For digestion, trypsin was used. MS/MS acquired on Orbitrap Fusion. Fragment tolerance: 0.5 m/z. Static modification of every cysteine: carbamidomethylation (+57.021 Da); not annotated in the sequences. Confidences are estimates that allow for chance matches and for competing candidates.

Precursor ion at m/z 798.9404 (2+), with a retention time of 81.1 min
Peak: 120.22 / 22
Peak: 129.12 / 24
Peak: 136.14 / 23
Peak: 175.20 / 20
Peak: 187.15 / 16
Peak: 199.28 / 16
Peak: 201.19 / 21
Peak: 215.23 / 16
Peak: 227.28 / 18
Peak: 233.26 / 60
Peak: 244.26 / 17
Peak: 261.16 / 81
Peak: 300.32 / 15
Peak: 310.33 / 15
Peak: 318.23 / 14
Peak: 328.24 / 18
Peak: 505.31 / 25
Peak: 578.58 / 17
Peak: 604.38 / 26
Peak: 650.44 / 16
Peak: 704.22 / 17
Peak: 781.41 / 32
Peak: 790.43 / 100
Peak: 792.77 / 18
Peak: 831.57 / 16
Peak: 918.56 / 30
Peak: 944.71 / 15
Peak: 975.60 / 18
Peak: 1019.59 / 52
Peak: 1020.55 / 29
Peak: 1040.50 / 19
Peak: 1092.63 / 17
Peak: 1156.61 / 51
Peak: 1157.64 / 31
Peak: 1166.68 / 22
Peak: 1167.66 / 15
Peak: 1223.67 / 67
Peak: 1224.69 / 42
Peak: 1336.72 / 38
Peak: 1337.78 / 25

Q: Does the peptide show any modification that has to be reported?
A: No, none to report.

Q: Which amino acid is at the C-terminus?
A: Arginine (R)

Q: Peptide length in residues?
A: Its length is 15 residues.

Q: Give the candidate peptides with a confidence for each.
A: IFLGFTSNLVSSGVR
Confidence: high

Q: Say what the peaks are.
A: y1 at 175.20, y5 at 505.31, y6 at 604.38, y8 at 831.57, y9 at 918.56, y10 at 1019.59, y11 at 1166.68, y12 at 1223.67, y13 at 1336.72, b2 at 261.16, b10 at 1092.63, b9-H2O at 975.60, a2 at 233.26, p-H2O^2+ at 790.43, immonium F at 120.22, y10 iso1 at 1020.55, y11 iso1 at 1167.66, y12 iso1 at 1224.69, y13 iso1 at 1337.78

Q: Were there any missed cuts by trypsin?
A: None were missed.

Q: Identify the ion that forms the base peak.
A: The peak at m/z 790.43 is the ion p-H2O^2+, which here means the whole peptide after loss of water.

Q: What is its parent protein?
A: Deoxyhypusine synthase (DHS, Q9FI94), residues 98 to 112; number of other genes with the same peptide: 2.

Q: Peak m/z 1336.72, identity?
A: m/z 1336.72, ion y13, the last 13 residues (LGFTSNLVSSGVR), charge 1+.